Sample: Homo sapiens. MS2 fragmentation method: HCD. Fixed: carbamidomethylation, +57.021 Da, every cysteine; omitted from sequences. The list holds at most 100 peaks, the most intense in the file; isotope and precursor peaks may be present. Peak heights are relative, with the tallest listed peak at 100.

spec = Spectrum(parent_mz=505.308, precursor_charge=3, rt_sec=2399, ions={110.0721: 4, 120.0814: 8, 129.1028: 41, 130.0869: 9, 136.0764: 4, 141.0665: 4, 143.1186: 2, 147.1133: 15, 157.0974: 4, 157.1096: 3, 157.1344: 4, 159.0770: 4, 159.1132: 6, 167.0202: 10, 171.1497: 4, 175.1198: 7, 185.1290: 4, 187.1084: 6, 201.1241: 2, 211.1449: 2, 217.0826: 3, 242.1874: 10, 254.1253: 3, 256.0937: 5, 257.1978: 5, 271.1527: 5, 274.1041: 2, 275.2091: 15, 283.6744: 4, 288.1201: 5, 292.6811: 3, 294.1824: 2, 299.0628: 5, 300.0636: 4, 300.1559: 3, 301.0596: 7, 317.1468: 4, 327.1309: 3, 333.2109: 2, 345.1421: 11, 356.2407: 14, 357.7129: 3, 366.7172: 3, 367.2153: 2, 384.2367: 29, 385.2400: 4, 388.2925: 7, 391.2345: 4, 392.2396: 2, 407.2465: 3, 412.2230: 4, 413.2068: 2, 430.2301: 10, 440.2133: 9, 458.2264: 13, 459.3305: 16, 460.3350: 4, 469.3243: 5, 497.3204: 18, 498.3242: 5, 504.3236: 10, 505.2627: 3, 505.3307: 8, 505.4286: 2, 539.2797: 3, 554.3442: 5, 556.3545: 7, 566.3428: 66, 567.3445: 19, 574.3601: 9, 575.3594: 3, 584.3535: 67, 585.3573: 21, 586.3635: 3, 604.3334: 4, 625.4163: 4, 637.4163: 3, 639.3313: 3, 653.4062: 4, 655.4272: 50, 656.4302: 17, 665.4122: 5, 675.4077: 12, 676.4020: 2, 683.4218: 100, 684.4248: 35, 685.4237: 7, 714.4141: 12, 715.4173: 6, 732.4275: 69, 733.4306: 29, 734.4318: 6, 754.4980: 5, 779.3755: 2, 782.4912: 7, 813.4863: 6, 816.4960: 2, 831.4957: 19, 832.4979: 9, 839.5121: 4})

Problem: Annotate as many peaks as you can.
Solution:
147.1133: y1 +K
275.2091: y2 +K
388.2925: y3 +L
459.3305: y4 +A
574.3601: y5 +D
675.4077: y6 +T
732.4275: y7 +G
366.7172: y7++
831.4957: y8 +V
271.1527: b2 +RN
384.2367: b3 +I
497.3204: b4 +L
584.3535: b5 +S
292.6811: b5++
683.4218: b6 +V
782.4912: b7 +V
839.5121: b8 +G
129.1028: y1-H2O
130.0869: y1-NH3
257.1978: y2-H2O
714.4141: y7-H2O
357.7129: y7-H2O++
813.4863: y8-H2O
407.2465: y8-H2O++
254.1253: b2-NH3
566.3428: b5-H2O
283.6744: b5-H2O++
665.4122: b6-H2O
333.2109: b6-H2O++
356.2407: a3
469.3243: a4
556.3545: a5
655.4272: a6
754.4980: a7
141.0665: int(GT-H2O)
157.0974: int(VG)
157.1344: int(AL-CO)
159.0770: int(GT)
159.1132: int(SV-CO)
185.1290: int(AL)
187.1084: int(SV)
201.1241: int(LS)
217.0826: int(TD)
242.1874: int(LK)
256.0937: int(GTD-H2O)
274.1041: int(GTD)
288.1201: int(TDA)
300.1559: int(DAL)
345.1421: int(GTDA)
367.2153: y7++ iso1
385.2400: b3 iso1
460.3350: y4 iso1
498.3242: b4 iso1
567.3445: b5-H2O iso1
575.3594: y5 iso1
585.3573: b5 iso1
586.3635: b5 iso2
656.4302: a6 iso1
684.4248: b6 iso1
685.4237: b6 iso2
715.4173: y7-H2O iso1
733.4306: y7 iso1
734.4318: y7 iso2
832.4979: y8 iso1

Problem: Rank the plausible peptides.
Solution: RNILSVVGTDALKK - 0.99

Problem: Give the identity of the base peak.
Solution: m/z 683.4218 = b6; the first 6 residues (RNILSV), charge 1+.

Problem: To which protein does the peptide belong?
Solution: U4/U6 small nuclear ribonucleoprotein Prp4 (PRPF4, O43172), residues 134 to 147.